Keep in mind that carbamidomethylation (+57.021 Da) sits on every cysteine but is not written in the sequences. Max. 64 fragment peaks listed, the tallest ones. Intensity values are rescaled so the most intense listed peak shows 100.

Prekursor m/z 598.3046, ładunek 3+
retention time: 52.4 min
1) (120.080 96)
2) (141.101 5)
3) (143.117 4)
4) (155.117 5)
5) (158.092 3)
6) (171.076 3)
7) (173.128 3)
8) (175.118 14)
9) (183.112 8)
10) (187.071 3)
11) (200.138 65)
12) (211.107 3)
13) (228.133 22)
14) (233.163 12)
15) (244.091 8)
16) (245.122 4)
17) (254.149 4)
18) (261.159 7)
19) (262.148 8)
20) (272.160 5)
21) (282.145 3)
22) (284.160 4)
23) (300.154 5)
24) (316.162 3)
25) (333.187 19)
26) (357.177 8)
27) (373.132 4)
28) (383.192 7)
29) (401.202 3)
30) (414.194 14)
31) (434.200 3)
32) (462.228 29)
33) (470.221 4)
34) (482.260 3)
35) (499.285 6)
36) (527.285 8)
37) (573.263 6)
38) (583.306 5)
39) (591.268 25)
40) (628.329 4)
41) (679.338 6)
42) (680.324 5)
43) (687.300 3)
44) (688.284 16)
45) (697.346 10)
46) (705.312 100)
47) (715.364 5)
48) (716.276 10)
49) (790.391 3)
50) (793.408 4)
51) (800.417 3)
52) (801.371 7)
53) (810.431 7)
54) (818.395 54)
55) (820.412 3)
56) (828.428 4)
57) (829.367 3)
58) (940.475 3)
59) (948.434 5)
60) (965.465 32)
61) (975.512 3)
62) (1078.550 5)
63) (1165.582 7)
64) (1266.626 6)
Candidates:
#1 NIEGITSLFINEEASR | very strong, 99%
Error: -4.6 ppm
Backbone bonds with an ion: 14 of 15
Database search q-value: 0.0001
Annotated peaks:
175.118: y1 +R
262.148: y2 +S
333.187: y3 +A
462.228: y4 +E
591.268: y5 +E
705.312: y6 +N
818.395: y7 +I
965.465: y8 +F
1078.550: y9 +L
1165.582: y10 +S
1266.626: y11 +T
228.133: b2 +NI
357.177: b3 +E
414.194: b4 +G
527.285: b5 +I
628.329: b6 +T
715.364: b7 +S
975.512: b9 +LF
158.092: y1-NH3
245.122: y2-NH3
316.162: y3-NH3
573.263: y5-H2O
687.300: y6-H2O
688.284: y6-NH3
801.371: y7-NH3
948.434: y8-NH3
211.107: b2-NH3
697.346: b7-H2O
810.431: b8-H2O
200.138: a2
499.285: a5
187.071: internal-EG
233.163: internal-LF-CO
244.091: internal-NE
254.149: internal-GIT-H2O
261.159: internal-LF
272.160: internal-GIT
282.145: internal-IEG-H2O
300.154: internal-IEG
373.132: internal-NEE
401.202: internal-EGIT
120.080: immonium F

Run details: The proteins had been digested by trypsin. Acquired on Orbitrap Exploris 480 with HCD.